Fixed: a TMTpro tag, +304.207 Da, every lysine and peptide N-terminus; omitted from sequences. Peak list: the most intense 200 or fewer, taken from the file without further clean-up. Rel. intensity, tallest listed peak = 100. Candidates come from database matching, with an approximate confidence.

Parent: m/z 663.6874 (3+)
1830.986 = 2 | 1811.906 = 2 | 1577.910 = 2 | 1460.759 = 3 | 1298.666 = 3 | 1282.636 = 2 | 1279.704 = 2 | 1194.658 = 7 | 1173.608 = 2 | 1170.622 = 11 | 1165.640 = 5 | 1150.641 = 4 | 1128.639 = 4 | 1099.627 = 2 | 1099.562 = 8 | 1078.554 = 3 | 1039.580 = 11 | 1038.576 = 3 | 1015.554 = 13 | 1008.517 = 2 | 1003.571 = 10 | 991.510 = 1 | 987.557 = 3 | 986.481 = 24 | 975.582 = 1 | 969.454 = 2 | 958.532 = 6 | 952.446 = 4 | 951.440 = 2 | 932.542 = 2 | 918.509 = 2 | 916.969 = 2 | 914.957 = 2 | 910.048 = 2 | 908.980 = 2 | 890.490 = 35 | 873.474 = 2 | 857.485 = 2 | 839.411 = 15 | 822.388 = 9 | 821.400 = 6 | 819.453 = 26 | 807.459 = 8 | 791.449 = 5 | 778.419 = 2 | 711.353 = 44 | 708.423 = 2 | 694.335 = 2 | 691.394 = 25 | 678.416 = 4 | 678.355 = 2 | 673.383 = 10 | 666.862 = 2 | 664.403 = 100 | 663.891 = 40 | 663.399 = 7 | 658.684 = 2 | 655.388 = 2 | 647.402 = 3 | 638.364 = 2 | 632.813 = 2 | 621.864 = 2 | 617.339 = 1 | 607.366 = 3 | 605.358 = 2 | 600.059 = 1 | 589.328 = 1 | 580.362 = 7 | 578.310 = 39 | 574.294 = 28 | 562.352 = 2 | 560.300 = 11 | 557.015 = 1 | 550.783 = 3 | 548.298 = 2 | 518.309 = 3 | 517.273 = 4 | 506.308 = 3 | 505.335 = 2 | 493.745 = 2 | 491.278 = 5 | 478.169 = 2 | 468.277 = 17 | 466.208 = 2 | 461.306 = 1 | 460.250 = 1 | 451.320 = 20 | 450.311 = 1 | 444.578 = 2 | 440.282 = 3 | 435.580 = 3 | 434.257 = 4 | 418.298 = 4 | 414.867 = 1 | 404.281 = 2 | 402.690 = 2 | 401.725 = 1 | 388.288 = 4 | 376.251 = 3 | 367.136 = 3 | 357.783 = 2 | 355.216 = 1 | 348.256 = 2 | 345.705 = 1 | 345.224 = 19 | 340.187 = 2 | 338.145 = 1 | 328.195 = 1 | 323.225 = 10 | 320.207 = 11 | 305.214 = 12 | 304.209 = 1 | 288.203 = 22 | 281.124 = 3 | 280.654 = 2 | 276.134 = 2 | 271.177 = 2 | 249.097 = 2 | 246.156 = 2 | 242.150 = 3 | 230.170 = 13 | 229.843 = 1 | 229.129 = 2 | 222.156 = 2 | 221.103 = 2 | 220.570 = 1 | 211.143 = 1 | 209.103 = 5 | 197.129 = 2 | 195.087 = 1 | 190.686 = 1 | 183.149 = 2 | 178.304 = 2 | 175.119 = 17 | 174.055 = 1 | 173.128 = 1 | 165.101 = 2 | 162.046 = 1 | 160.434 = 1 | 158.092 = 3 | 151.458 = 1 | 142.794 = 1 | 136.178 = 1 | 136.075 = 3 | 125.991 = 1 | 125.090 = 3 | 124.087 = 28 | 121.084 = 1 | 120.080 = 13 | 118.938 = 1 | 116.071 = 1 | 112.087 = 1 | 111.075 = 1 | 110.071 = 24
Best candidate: EGSLQALFQHGGDVAR
Match probability: 0.99
Molecular formula: C80[13C]7H138N24[15N]2O27 | Theoretical neutral mass: 1988.0400 Da | Mass error: +0.2 ppm | Explained intensity: 45% | Backbone bonds with an ion: 15 of 15 | Residues the ladder does not order: none
Peaks accounted for:
mz,ion
711.353,y7
578.310,b3
890.490,b6
574.294,y6
819.453,b5
691.394,b4
986.481,y9
110.071,Imm-H
345.224,y3
175.119,y1
839.411,y8
120.080,Imm-F
305.214,intact tag
560.300,b3-H2O
1003.571,b7
673.383,b4-H2O
822.388,y8-NH3
1099.562,y10
663.399,a4
821.400,y8-H2O
491.278,b2
434.257,b1
1150.641,b8
517.273,y5
367.136,int. HGGD
158.092,y1-NH3
242.150,int. LQ
1298.666,y12
276.134,int. FQ
969.454,y9-NH3
229.129,y2-NH3
246.156,y2
493.745,y9^2
111.075,Imm-H isotope
195.087,int. HG
975.582,a7
460.250,y4
328.195,y3-NH3
121.084,Imm-F isotope
112.087,Imm-R-NH3

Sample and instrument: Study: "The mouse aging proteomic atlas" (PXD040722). The sample was taken from Mus musculus. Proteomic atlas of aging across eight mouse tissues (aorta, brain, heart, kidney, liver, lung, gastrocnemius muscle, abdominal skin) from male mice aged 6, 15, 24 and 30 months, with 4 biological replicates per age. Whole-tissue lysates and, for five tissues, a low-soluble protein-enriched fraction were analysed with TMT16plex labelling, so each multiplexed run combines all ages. Sample details: strain: C57BL/6J; genotype: wild type; mixed in run: ages 6, 15, 24 and 30 months. Proteolysis was carried out with trypsin. The instrument used was Orbitrap Fusion Lumos.